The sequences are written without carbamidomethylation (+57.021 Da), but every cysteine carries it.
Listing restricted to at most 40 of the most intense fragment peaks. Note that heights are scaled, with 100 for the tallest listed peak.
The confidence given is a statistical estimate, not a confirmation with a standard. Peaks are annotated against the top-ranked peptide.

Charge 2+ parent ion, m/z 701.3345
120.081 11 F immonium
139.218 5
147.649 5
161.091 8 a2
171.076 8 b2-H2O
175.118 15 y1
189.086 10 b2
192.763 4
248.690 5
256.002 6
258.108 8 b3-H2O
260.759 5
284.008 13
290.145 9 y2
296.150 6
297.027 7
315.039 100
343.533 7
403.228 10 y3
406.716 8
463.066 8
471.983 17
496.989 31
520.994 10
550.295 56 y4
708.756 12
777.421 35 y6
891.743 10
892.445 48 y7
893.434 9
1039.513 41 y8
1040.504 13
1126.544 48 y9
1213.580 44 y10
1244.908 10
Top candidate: TSSSFDNLFIDR, confident
Elemental formula: C61H92N16O22
Monoisotopic mass: 1400.6572 Da
Error: -2.0 ppm
Share of listed intensity explained: 55%
Species: Homo sapiens
Residues the ladder does not order: T1-S2, N7-L8

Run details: Organism(s): Homo sapiens. Precursor fragmentation: HCD.